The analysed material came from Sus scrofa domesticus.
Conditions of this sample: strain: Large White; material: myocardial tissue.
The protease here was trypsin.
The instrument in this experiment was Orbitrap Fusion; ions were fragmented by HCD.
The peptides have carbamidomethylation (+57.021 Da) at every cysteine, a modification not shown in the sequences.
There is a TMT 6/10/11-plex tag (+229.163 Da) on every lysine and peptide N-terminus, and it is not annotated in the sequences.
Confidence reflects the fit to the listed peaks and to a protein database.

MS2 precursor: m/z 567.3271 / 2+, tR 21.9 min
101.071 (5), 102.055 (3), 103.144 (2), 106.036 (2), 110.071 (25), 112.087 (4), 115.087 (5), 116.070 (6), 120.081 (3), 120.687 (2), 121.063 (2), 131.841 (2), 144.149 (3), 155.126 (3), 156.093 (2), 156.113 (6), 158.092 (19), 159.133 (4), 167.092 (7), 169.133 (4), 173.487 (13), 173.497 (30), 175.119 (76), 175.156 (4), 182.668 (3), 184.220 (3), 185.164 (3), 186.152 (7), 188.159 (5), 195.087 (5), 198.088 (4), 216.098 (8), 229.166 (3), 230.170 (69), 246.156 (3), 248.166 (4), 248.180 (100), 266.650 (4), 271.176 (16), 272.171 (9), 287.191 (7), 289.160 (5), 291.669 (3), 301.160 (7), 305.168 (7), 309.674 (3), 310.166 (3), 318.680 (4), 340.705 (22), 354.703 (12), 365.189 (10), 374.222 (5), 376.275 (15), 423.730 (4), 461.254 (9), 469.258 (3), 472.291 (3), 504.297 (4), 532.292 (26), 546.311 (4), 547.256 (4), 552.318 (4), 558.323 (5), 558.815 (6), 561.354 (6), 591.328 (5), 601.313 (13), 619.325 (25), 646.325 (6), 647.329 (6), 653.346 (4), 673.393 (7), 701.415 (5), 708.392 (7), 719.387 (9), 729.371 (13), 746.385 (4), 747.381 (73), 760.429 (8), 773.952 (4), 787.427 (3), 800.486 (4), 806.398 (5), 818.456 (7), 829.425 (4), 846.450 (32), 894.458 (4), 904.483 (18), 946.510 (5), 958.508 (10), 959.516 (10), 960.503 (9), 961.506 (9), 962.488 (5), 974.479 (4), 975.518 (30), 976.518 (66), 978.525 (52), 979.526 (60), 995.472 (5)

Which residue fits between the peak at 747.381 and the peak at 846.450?
The gap comes to 99.069. The residue that fits is valine (V), residue mass 99.068.

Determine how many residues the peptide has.
Number of residues: 9.

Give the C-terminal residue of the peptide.
R (arginine).

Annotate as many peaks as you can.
[(175.119, "y1"), (673.393, "y6"), (760.429, "y7"), (287.191, "b1"), (374.222, "b2"), (461.254, "b3"), (532.292, "b4"), (619.325, "b5"), (747.381, "b6"), (846.450, "b7"), (158.092, "y1-NH3"), (271.176, "y2-NH3"), (601.313, "b5-H2O"), (729.371, "b6-H2O"), (829.425, "b7-NH3"), (504.297, "a4"), (591.328, "a5"), (719.387, "a6"), (818.456, "a7"), (558.323, "precursor-H2O++"), (558.815, "precursor-NH3++"), (101.071, "Imm-Q"), (112.087, "Imm-R-NH3"), (230.170, "cleaved tag")]

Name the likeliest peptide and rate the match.
GSSASQVLR - almost certain, 99%

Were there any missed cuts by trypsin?
No site was missed.

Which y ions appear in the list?
y1, y6 and y7.